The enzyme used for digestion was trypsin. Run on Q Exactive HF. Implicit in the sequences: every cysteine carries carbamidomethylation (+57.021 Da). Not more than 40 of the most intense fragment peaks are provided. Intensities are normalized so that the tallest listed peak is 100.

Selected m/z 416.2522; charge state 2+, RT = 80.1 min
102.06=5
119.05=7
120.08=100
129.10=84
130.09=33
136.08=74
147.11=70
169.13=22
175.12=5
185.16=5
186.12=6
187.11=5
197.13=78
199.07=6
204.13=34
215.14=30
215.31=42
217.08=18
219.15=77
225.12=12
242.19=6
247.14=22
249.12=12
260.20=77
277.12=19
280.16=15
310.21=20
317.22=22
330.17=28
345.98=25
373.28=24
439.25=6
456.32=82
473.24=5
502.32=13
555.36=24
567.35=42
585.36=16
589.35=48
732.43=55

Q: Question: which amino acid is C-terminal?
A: Lysine, written K.

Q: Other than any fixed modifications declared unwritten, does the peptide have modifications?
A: Negative.

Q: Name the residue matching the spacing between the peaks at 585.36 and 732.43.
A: A gap of 147.07 fits phenylalanine (F), residue mass 147.07.

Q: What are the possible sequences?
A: VFEPVLK - almost certain, 99%

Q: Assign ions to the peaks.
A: 120.08 F immonium, 129.10 y1-H2O, 456.32 y4, 197.13 internal-PV, 260.20 y2, 219.15 a2, 147.11 y1, 732.43 y6, 567.35 y5-H2O, 130.09 y1-NH3, 247.14 b2, 169.13 internal-PV-CO, 310.21 internal-PVL, 277.12 internal-FE, 585.36 y5, 249.12 internal-FE-CO, 439.25 internal-EPVL, 242.19 y2-H2O, 473.24 b4, 102.06 E immonium

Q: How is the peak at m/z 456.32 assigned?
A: Peak m/z 456.32 -> y4: the last 4 residues (PVLK), charge 1+.

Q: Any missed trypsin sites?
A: No site was missed.